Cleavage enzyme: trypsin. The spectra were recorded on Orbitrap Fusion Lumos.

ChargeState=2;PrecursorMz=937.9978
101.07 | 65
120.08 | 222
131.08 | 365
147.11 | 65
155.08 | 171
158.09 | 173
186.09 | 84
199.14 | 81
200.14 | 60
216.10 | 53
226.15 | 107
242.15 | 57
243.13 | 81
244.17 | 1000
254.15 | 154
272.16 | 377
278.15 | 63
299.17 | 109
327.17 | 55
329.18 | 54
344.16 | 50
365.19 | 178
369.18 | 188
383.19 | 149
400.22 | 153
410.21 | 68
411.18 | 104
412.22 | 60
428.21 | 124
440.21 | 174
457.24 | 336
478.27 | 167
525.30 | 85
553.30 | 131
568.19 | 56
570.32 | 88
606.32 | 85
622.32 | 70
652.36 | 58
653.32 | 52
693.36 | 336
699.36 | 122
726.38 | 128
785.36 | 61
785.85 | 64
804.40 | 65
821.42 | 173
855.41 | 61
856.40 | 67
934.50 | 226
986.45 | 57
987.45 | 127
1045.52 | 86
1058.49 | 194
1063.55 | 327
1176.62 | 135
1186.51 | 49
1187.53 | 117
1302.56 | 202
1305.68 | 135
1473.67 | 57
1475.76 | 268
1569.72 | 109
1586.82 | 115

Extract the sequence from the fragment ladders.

Precursor m/z 937.9978, charge 2+, neutral mass 1873.981 Da.

y ladder, read from the C-terminal end, beginning with water plus a proton (19.018):
y1 147.11: +128.09 = K
y2 278.15: +131.04 = M
y3 365.19: +87.04 = S
y4 478.27: +113.08 = L/I
y5 606.32: +128.05 = Q
y6 693.36: +87.04 = S
y7 821.42: +128.06 = Q
y8 934.50: +113.08 = L/I
y9 1063.55: +129.05 = E
y10 1176.62: +113.07 = L/I
y11 1305.68: +129.06 = E
Final y -> MH+: 569.31 = an unassigned stretch

In the b series, reading runs from the N-terminus and begins at a proton (1.007):
b(n) 457.24: +456.23 = an unassigned stretch
b(n) 570.32: +113.08 = L/I
b(n) 699.36: +129.04 = E

That gives {456.23}LELELQSQLSMK; these steps do not settle the rest. Read L as L or I.

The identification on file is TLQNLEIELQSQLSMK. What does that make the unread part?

TLQN weighs 456.233, for the gap of 456.23.
The whole peptide comes to 1873.982 Da, against 1873.981 measured.

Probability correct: 99%
Peak annotations: 101.07 -> imm(Q); 147.11 -> y1; 278.15 -> y2; 329.18 -> internal LQS; 344.16 -> internal QSQ; 365.19 -> y3; 440.21 -> b4-NH3; 457.24 -> b4; 478.27 -> y4; 553.30 -> b5-NH3; 570.32 -> b5; 606.32 -> y5; 693.36 -> y6; 699.36 -> b6; 804.40 -> y7-NH3; 821.42 -> y7; 934.50 -> y8; 1045.52 -> y9-H2O; 1063.55 -> y9; 1176.62 -> y10; 1305.68 -> y11